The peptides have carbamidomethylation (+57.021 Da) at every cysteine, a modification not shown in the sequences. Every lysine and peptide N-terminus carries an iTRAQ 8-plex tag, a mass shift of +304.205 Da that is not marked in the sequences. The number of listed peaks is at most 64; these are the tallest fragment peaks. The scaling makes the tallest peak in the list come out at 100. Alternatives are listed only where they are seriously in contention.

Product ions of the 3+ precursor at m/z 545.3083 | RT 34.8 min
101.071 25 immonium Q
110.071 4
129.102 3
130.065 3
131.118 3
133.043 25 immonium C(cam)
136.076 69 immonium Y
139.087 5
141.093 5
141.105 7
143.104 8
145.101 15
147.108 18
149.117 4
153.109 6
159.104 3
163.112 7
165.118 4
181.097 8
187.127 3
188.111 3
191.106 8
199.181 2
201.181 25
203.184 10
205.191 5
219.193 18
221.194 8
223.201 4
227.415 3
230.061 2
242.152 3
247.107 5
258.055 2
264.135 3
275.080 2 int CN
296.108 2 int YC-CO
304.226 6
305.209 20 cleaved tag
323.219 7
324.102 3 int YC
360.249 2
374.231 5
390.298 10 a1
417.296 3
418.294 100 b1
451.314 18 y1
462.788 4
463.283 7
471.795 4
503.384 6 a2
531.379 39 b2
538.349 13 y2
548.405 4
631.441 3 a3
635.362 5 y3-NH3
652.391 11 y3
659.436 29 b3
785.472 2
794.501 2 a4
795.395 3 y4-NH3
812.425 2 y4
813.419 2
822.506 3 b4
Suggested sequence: LIQYCNSK
Conf.: 0.99
PTMs: only the fixed ones | Molecular formula: C58[13C]14H120N18[15N]2O20S | Calculated monoisotopic mass: 1632.9119 Da | Share of listed intensity explained: 61% | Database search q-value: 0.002 | Measured neutral mass: 1632.903 Da

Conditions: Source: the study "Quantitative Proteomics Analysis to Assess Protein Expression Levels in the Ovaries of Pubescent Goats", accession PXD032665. The sample derives from Capra hircus. The proteins had been digested by trypsin. The mass spectrometer was Q Exactive HF.